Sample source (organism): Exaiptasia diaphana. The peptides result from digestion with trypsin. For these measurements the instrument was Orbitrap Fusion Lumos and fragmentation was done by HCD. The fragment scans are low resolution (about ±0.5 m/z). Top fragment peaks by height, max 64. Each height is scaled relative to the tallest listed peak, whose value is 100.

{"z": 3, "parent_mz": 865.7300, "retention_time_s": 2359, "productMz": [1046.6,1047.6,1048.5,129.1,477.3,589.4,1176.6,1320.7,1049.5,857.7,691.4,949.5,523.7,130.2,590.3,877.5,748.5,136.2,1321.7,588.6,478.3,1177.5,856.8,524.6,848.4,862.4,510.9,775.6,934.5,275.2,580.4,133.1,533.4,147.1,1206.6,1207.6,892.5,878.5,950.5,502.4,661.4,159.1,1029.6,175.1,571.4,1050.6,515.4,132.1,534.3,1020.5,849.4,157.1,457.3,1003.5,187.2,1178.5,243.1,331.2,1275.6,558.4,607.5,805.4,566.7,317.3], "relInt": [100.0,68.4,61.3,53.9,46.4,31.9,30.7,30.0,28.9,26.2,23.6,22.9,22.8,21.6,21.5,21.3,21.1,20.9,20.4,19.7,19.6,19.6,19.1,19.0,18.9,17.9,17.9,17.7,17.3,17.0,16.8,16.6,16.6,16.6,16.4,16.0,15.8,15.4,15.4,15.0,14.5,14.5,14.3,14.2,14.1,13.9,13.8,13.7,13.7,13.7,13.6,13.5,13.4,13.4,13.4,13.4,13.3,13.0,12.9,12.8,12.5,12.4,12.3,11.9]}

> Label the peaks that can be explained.
147.1: y1, 317.3: y3, 477.3: y4, 748.5: y7, 862.4: y8, 949.5: y9, 1046.6: y10, 1206.6: y11, 1320.7: y12, 157.1: b2, 691.4: b8, 877.5: b9, 934.5: b10, 1176.6: b12, 1275.6: b13, 775.6: b15 2+, 1003.5: b20 2+, 1029.6: y10-NH3, 1020.5: a11, 129.1: a2 or y1-H2O, 159.1: immonium W, 478.3: y4 iso1, 878.5: b9 iso1, 950.5: y9 iso1, 1047.6: y10 iso1, 1177.5: b12 iso1, 1321.7: y12 iso1

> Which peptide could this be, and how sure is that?
GVGGPHGEWGNQVNC[+57.0215]PSNSAIC[+57.0215]GIK
Match probability: 99%
Not ruled out: none found

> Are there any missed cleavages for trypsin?
No missed cleavages.